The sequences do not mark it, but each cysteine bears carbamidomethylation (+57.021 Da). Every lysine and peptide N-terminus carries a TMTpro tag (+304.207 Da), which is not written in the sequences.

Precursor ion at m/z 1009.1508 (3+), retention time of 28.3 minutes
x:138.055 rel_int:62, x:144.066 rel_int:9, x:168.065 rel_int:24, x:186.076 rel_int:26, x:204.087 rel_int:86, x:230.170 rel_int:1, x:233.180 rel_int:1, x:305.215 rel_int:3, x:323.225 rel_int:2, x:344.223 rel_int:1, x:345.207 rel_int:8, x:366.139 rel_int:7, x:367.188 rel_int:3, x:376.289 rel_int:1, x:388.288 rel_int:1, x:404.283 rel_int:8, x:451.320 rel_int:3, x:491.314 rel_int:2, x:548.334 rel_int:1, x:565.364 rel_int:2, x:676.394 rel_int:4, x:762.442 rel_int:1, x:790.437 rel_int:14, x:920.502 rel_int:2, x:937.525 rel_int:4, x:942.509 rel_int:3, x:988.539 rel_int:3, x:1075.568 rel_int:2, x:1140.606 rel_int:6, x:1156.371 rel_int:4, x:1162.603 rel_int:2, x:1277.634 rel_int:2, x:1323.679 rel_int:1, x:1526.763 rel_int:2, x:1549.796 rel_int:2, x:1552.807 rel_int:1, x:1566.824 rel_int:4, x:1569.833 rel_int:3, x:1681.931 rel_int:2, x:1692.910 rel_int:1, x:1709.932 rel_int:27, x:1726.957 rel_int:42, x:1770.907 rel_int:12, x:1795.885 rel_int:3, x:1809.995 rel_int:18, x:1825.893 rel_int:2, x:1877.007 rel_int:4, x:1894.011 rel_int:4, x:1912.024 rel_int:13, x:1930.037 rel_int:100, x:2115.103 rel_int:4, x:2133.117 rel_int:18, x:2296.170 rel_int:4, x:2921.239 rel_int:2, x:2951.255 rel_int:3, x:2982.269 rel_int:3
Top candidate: VSGQNPTSSN[Glycan:HexNAc4Hex3]K
P(correct): 90%
PTMs: an N-glycan of composition HexNAc4Hex3 on N10
Molecular formula: C110[13C]14H207N21[15N]4O60
Error: +1.3 ppm
Bond coverage: 9 of 10
From protein: Thy-1 membrane glycoprotein (Thy1, P01830)
Protein's organism: Rattus norvegicus
Ion assignments: 451.320 = y1; 565.364 = y2; 937.525 = y6; 1323.679 = y10; 404.283 = b1; 491.314 = b2; 548.334 = b3; 676.394 = b4; 790.437 = b5; 988.539 = b7; 1075.568 = b8; 1162.603 = b9; 920.502 = y6-NH3; 376.289 = a1; 762.442 = a5; 138.055 = ox HexNAc fragment; 144.066 = ox HexNAc fragment; 168.065 = ox HexNAc-2H2O; 186.076 = ox HexNAc-H2O; 204.087 = ox HexNAc; 366.139 = ox HexHexNAc; 1726.957 = Y0; 1930.037 = Y1; 2133.117 = Y2; 305.215 = whole tag

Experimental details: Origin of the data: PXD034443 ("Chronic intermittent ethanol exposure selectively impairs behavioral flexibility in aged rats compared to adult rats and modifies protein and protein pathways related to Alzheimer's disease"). Organism(s): Rattus norvegicus. Sample conditions: material: hippocampus; time: aged (70 weeks old at start); tmt mix: ethanol gavage and water gavage rats; fraction: 1. Digestion was done with trypsin. Source instrument: Q Exactive HF.